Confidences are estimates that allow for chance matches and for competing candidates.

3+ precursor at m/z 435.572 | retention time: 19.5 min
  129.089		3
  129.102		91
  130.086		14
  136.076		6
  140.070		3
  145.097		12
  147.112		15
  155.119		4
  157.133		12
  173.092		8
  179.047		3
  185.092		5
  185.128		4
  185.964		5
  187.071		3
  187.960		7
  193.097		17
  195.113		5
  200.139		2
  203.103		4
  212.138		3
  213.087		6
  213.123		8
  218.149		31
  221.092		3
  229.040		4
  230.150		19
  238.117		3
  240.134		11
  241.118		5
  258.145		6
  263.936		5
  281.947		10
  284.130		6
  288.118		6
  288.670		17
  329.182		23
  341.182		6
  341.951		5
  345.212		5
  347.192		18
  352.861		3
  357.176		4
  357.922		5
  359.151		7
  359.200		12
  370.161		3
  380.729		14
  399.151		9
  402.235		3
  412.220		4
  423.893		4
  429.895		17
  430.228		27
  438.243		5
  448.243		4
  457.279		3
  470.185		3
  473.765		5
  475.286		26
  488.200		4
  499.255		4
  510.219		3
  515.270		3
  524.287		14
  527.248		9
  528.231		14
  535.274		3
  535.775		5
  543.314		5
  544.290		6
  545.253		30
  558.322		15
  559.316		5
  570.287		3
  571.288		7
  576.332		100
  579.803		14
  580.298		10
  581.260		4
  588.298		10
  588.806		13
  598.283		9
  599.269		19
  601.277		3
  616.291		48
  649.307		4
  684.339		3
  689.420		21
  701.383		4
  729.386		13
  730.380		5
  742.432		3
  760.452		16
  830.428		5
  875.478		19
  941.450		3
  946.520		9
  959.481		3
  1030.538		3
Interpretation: KETADAITKEAK
Certainty: secure, 99%
Modified residues: none | Chemical formula: C55H97N15O21 | Share of listed intensity explained: 77% | Cleavages seen: 11 of 11 | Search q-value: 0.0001 | Protein: Receptor expression-enhancing protein 5 (REEP5, Q00765) | Precursor neutral mass: 1303.694 Da | Residues the ladder does not order: none
Fragment ions: y1 147.112, y2 218.149, y3 347.192, y4 475.286, y5 576.332, y5(2+) 288.670, y6 689.420, y6(2+) 345.212, y7 760.452, y7(2+) 380.729, y8 875.478, y8(2+) 438.243, y9 946.520, y9(2+) 473.765, y10(2+) 524.287, y11(2+) 588.806, b2 258.145, b4 430.228, b5 545.253, b6 616.291, b8 830.428, b10(2+) 544.290, b11(2+) 579.803, y1-H2O 129.102, y1-NH3 130.086, y2-H2O 200.139, y3-H2O 329.182, y4-H2O 457.279, y5-H2O 558.322, y10-NH3 1030.538, y11-NH3(2+) 580.298, b2-H2O 240.134, b2-NH3 241.118, b3-H2O 341.182, b4-H2O 412.220, b5-H2O 527.248, b5-NH3 528.231, b6-H2O 598.283, b6-NH3 599.269, b10-H2O(2+) 535.274, b10-NH3(2+) 535.775, b11-NH3(2+) 571.288, a2 230.150, a4 402.235, a6 588.298, p-NH3(3+) 429.895, internal TA-CO 145.097, internal AI-CO 157.133, internal TA 173.092, internal AI 185.128, internal AD 187.071, internal TAD 288.118

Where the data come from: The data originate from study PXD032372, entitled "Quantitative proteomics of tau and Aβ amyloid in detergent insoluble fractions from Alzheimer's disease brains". The sample originates from Homo sapiens. The digesting enzyme was Lys-N. MS instrument: Orbitrap Eclipse | fragmentation: HCD.